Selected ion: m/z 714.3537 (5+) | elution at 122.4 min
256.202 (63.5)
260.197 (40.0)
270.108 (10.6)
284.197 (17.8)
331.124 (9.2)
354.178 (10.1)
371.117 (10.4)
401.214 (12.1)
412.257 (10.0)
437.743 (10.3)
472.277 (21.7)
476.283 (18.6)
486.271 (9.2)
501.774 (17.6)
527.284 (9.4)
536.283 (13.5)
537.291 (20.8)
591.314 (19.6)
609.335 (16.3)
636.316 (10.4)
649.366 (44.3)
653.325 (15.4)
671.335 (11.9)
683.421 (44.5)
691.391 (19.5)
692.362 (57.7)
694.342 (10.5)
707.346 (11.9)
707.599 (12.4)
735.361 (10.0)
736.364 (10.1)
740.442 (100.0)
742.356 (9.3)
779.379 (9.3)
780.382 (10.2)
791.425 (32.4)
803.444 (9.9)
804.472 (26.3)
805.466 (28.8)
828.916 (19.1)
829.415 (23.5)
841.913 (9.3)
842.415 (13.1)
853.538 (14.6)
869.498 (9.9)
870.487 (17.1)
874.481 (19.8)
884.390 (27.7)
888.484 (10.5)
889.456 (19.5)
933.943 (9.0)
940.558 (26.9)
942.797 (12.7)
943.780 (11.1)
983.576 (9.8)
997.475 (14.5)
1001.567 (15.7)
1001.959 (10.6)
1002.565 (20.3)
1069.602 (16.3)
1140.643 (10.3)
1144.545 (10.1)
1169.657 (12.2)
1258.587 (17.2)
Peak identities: 256.202 a2, 260.197 y2, 270.108 int PDG, 284.197 b2, 331.124 int QDS, 412.257 b3, 472.277 y4, 527.284 b4, 609.335 y5, 653.325 b6-H2O, 671.335 b6, 884.390 y7, 942.797 y25 3+, 997.475 y8, 1001.959 y17 2+, 1144.545 y9, 1258.587 y10
Peptide call: [+57.0215]-LLQDSGAPDGTLNIIHGQHDAVNFIC[+57.0215]DHPDIK
Confidence: about even
Precursor neutral mass: 3566.732 Da

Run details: Species: Mus musculus. Sample details: genotype: wild type. The sample was digested using trypsin. How were the spectra acquired? On Q Exactive Plus, using HCD.